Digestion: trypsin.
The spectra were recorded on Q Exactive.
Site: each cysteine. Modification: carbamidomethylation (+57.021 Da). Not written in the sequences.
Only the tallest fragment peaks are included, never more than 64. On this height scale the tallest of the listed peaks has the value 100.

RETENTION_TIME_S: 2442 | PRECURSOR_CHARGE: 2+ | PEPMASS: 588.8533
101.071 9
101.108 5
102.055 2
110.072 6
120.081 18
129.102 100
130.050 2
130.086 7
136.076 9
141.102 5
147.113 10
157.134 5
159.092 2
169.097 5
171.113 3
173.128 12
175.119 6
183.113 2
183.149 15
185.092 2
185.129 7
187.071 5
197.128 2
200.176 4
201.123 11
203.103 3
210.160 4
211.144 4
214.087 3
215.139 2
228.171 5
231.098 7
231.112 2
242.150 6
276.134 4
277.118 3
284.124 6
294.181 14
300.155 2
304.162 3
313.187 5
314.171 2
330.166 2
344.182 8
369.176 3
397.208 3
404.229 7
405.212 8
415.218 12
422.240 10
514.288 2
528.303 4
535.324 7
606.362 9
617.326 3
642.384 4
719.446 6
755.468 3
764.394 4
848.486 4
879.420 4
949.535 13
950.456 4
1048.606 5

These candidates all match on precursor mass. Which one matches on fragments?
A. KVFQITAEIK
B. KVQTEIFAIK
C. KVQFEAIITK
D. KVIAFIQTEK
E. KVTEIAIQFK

Choice E, KVTEIAIQFK.

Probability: 99%
Peak annotations:
101.071	imm(Q)
101.108	a1
102.055	imm(E)
120.081	imm(F)
129.102	y1-H2O
130.086	y1-NH3
147.113	y1
200.176	a2
210.160	b2-H2O
211.144	b2-NH3
228.171	b2
294.181	y2
313.187	int. AIQ
314.171	int. EIA
330.166	int. VTE
344.182	int. TEI
404.229	y3-H2O
405.212	y3-NH3
415.218	int. TEIA
422.240	y3
535.324	y4
606.362	y5
642.384	b6
719.446	y6
755.468	b7
848.486	y7
949.535	y8
1048.606	y9